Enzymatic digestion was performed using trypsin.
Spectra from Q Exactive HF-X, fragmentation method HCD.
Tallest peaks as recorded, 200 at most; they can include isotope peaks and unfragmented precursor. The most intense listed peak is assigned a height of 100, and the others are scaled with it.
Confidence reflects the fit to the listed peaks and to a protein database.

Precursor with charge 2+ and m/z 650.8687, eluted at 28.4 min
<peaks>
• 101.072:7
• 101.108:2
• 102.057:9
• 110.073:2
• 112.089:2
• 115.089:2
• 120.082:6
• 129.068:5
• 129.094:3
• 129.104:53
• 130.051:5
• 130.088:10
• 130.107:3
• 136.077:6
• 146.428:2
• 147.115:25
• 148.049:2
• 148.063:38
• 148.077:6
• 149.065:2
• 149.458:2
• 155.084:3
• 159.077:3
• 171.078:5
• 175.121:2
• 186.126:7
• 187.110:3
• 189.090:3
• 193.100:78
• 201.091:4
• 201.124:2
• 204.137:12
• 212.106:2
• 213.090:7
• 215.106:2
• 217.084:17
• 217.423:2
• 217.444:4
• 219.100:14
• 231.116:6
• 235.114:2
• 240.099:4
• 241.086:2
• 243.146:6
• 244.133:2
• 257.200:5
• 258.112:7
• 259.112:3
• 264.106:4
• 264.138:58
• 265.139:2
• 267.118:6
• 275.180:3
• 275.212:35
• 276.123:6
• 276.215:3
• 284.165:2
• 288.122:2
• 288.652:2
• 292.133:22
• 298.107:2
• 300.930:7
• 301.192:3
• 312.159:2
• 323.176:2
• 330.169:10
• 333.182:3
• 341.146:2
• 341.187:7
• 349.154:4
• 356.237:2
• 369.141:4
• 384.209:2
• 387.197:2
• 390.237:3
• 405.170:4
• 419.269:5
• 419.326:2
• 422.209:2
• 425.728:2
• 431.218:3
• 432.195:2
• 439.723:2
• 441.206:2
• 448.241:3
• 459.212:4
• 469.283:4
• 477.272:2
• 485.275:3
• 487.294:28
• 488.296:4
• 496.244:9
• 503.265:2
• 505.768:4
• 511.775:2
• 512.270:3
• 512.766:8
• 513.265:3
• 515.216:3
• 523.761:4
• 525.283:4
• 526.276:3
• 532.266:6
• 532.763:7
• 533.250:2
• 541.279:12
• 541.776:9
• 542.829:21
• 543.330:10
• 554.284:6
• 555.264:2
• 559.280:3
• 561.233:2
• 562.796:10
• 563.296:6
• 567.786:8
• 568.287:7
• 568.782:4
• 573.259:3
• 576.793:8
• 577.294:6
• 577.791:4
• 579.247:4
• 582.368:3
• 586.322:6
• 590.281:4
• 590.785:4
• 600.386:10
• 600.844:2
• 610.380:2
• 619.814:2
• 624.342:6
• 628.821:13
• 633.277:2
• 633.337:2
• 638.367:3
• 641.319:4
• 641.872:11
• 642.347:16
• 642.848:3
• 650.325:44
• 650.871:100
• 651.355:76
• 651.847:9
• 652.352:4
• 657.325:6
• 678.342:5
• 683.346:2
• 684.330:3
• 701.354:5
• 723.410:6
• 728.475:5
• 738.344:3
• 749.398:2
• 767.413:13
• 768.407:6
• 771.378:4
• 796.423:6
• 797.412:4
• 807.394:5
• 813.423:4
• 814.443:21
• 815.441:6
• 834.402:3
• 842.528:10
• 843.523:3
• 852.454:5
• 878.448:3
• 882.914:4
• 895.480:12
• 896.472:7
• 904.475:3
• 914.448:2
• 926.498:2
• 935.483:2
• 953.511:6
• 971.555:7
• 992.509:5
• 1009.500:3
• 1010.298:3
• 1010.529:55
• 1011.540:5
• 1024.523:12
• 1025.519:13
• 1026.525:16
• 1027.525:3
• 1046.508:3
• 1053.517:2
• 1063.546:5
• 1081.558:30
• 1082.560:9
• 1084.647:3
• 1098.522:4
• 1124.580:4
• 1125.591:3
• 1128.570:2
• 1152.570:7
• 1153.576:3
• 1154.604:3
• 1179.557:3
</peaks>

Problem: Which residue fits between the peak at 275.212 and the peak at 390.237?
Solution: The distance between the peaks is 115.025, which fits the residue mass of aspartate (D), 115.027.

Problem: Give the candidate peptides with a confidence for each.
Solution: TDLENKLPDKK, very strong, 99%

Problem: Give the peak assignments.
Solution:
* 147.12 = y1
* 275.21 = y2
* 390.24 = y3
* 487.29 = y4
* 600.39 = y5
* 728.48 = y6
* 842.53 = y7
* 971.56 = y8
* 1084.65 = y9
* 542.83 = y9 2+
* 217.08 = b2
* 330.17 = b3
* 459.21 = b4
* 573.26 = b5
* 701.35 = b6
* 814.44 = b7
* 1026.53 = b9
* 129.10 = y1-H2O
* 130.09 = y1-NH3
* 257.20 = y2-H2O
* 469.28 = y4-H2O
* 582.37 = y5-H2O
* 312.16 = b3-H2O
* 441.21 = b4-H2O
* 683.35 = b6-H2O
* 684.33 = b6-NH3
* 796.42 = b7-H2O
* 797.41 = b7-NH3
* 1009.50 = b9-NH3
* 189.09 = a2
* 431.22 = a4
* 642.35 = precursor-NH3 2+
* 650.87 = precursor 2+
* 341.19 = internal-PDK
* 485.28 = internal-LENK
* 101.11 = immonium K
* 102.06 = immonium E
* 130.11 = y1-H2O 13C
* 276.22 = y2 13C
* 488.30 = y4 13C
* 543.33 = y9 2+ 13C
* 642.85 = precursor-NH3 2+ 13C
* 815.44 = b7 13C
* 1027.53 = b9 13C

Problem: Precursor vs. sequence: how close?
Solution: Error +14.9 ppm vs. calculated m/z 650.8590.